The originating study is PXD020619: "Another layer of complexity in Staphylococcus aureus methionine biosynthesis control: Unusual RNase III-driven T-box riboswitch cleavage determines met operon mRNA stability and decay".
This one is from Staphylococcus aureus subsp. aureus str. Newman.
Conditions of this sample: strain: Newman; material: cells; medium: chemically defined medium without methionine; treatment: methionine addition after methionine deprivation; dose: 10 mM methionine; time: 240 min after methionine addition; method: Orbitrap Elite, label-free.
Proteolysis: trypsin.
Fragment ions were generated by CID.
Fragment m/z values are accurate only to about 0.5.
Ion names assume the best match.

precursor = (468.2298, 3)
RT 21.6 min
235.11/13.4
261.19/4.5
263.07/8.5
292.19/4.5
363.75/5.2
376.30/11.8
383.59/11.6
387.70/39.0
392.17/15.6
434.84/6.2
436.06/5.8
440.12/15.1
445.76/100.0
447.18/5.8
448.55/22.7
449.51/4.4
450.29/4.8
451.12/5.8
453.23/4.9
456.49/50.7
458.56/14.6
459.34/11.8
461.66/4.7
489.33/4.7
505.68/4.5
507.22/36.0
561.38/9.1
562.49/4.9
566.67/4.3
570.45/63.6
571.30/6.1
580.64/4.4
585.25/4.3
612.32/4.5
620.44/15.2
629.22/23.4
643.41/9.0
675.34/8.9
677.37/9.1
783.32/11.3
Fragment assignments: 376.30 y4 | 507.22 y5 | 620.44 y6 | 677.37 y7 | 387.70 y8^2 | 566.67 y11^2 | 629.22 b5 | 363.75 b6^2 | 783.32 b7 | 392.17 b7^2 | 448.55 b8^2 | 585.25 b11^2 | 489.33 y5-H2O | 612.32 b5-NH3
Match: (cam)-GREDNPGIMAASK - 0.50; GRED(cam)NPGIMAASK - 0.05; GRE(cam)DNPGIMAASK - 0.05